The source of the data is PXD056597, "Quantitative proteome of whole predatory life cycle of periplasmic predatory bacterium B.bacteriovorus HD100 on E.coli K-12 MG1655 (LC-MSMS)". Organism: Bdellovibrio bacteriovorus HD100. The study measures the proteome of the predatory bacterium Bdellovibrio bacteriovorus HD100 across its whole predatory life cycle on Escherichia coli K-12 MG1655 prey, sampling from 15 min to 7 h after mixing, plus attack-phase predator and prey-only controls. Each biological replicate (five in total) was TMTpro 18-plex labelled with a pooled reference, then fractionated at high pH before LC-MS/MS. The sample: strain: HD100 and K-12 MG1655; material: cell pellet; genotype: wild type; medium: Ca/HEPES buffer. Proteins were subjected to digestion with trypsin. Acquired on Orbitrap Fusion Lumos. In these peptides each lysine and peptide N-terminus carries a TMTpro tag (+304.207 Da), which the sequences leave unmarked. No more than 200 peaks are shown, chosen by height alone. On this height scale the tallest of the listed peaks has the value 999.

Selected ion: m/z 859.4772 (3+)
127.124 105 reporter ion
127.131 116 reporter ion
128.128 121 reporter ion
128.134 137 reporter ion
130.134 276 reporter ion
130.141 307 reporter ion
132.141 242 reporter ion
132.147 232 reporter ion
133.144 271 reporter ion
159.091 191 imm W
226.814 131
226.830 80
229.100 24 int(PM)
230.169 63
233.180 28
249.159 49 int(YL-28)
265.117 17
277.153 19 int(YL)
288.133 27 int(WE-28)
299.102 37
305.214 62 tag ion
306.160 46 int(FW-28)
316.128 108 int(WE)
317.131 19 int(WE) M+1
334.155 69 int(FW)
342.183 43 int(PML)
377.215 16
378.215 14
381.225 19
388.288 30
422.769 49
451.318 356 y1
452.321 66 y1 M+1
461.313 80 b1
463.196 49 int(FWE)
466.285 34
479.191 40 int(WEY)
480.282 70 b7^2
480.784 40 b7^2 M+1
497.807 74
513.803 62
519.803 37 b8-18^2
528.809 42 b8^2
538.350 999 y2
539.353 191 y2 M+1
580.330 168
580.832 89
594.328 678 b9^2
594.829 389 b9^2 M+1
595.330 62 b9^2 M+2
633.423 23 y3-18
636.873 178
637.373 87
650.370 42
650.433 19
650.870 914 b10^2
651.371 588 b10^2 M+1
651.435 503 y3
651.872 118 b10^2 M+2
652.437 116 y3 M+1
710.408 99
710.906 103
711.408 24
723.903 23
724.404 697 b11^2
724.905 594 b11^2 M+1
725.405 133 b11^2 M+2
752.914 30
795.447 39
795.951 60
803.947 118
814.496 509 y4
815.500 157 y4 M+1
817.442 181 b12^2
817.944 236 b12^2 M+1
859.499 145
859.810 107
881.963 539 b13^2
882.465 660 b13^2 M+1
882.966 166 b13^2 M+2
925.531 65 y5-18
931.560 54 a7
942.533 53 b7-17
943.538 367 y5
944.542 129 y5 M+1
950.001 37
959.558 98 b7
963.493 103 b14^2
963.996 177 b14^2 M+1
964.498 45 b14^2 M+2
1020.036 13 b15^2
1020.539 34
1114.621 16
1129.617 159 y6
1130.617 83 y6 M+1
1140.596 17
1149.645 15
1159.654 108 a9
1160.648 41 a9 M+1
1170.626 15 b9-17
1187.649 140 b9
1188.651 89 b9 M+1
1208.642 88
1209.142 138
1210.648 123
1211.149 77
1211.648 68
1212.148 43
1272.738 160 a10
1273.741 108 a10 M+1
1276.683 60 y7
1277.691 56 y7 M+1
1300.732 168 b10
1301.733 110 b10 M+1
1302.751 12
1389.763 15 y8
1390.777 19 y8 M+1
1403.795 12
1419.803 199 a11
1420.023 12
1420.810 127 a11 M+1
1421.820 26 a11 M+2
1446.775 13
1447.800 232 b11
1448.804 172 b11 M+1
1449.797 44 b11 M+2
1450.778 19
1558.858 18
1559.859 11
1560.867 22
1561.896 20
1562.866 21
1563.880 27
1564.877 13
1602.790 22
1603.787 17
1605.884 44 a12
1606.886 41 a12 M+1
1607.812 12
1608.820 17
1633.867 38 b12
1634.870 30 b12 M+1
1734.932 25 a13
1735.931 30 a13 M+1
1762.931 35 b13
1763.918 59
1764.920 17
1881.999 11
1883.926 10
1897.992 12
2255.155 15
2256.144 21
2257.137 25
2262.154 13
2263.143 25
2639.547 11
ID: RPGTGVSPMLFWEYLSK
Match confidence: confident, 99%
PTMs: only the fixed ones
Calculated monoisotopic mass: 2575.4118 Da
Error: -0.8 ppm
Backbone bonds with an ion: 11 of 16
Protein match: Putative N-acetylneuraminic acid synthetase (neuB, Q6MMF1)
Residues: 326-342
Protein's organism: Bdellovibrio bacteriovorus
Measured neutral mass: 2575.410 Da